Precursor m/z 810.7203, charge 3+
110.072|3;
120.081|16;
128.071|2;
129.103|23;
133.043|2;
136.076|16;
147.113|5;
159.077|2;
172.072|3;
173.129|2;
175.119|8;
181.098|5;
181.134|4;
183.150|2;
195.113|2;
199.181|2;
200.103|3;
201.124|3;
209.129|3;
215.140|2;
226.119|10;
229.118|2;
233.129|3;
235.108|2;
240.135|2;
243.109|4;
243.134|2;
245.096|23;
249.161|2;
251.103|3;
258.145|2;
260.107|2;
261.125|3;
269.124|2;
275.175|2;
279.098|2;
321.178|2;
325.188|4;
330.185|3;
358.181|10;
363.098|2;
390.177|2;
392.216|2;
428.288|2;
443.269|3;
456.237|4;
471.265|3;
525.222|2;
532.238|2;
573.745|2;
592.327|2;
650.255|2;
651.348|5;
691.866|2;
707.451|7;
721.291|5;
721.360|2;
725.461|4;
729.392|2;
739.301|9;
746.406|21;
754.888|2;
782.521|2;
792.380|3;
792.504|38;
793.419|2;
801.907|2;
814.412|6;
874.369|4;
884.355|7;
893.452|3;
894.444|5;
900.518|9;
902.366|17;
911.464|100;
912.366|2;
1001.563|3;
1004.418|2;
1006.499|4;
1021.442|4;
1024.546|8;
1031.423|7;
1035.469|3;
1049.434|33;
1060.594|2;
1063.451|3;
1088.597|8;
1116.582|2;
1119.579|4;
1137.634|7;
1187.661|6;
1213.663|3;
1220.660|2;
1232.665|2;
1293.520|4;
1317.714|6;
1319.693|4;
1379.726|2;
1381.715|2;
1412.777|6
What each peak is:
175.119  y1 +R
209.129  y3 2+ +LE
651.348  y5 +SF
814.412  y6 +Y
911.464  y7 +P
456.237  y7 2+
1024.546  y8 +I
1137.634  y9 +L
1381.715  y11 +PM(ox)
739.301  b7
902.366  b8 +Y
1049.434  b9 +F
525.222  b9 2+
573.745  b10 2+ +P
1293.520  b11 +M(ox)
893.452  y7-H2O
894.444  y7-NH3
1220.660  y10-CH4SO
1317.714  y11-CH4SO
650.255  b6-H2O
721.291  b7-H2O
884.355  b8-H2O
1031.423  b9-H2O
874.369  a8
1021.442  a9
159.077  int(TG)
215.140  int(LE-CO)
233.129  int(M(ox)L-CO)
235.108  int(AY)
243.134  int(LE)
245.096  int(PM(ox))
251.103  int(YS)
261.125  int(M(ox)L)
358.181  int(PM(ox)L)
471.265  int(PM(ox)LI)
110.072  Imm-H
120.081  Imm-F
136.076  Imm-Y
Sequences that fit:
- ETGHENAYFPM(ox)LIPYSFLER: 0.99
Molecular formula: C112H160N26O33S; Intensity explained: 56%; Observed mass: 2429.139 Da; Order not shown by the fragments: E1-A7, S16-F17, L18-E19

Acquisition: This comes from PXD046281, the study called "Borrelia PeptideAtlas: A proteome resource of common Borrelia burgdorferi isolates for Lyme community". Biological source: Borreliella burgdorferi. Sample conditions: run type: fraction series; strain: B31-5A4; extract: total proteome, high pH reversed-phase fractionation; fraction: fraction 9.